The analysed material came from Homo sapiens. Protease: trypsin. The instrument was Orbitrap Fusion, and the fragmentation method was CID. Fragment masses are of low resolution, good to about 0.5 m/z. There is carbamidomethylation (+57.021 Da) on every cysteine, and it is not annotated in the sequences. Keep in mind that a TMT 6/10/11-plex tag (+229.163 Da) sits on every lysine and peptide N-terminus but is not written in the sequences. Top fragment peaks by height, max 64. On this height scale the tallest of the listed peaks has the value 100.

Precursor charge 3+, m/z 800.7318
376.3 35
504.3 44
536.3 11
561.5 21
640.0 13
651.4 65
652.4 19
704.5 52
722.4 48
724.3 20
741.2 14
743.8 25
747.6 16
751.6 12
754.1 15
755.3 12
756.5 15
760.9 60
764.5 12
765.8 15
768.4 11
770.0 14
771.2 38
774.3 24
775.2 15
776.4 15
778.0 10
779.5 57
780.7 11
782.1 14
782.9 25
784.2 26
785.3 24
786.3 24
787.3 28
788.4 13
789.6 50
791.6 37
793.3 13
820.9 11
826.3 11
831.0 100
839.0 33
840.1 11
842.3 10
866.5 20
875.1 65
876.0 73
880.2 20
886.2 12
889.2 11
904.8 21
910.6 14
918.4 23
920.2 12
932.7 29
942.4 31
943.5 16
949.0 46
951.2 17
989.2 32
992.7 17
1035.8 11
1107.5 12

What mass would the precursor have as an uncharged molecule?
That works out to 2399.174 Da: (m/z − 1.00728) × 3.

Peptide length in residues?
17 residues long.

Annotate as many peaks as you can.
376.3  y1
504.3  y2
651.4  y3
722.4  y4
793.3  y5
932.7  y15²⁺
918.4  b6
640.0  b9²⁺
704.5  b10²⁺
760.9  b11²⁺
949.0  b15²⁺
787.3  b5-H2O
831.0  b13-H2O²⁺
866.5  b14-H2O²⁺
652.4  y3 13C
788.4  b5-H2O 13C

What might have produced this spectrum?
M(ox)CGPNLACEELSAAFQK 99%

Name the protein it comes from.
Maestro heat-like repeat-containing protein family member 1 (MROH1, Q8NDA8), residues 1520 to 1536.